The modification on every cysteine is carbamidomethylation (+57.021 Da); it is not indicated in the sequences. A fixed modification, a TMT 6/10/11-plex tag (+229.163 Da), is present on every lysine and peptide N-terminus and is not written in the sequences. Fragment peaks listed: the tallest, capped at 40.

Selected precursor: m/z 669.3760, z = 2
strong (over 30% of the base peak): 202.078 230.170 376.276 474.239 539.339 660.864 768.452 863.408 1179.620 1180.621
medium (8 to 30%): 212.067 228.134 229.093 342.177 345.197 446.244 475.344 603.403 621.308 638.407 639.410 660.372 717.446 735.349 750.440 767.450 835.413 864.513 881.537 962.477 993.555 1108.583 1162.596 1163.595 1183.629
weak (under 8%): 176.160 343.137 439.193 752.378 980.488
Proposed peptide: DEFNQVK (confidence 99%)
Mods: only the fixed ones; Molecular formula: C54[13C]8H98N12[15N]2O18; Theoretical neutral mass: 1336.7393 Da; Precursor mass error: -1.4 ppm; Intensity explained: 47%; Order not fixed by the main ion series: none
Marked peaks: cleaved tag at 230.17; internal-NQV at 342.18; b1 at 345.20; y1 at 376.28; a2 at 446.24; b2 at 474.24; y2 at 475.34; y3 at 603.40; b3 at 621.31; p-H2O(2+) at 660.37; p-NH3(2+) at 660.86; y4 at 717.45; b4 at 735.35; a5 at 835.41; b5 at 863.41; y5 at 864.51; b6 at 962.48; y6 at 993.56

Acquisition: This one is from Chryseobacterium sp. P567. Sample details: strain: WX1; material: cells; time: 24 h; medium: doxycycline degradation medium. Peptides were generated by digestion with trypsin. How were the spectra acquired? On Orbitrap Exploris 480, using HCD.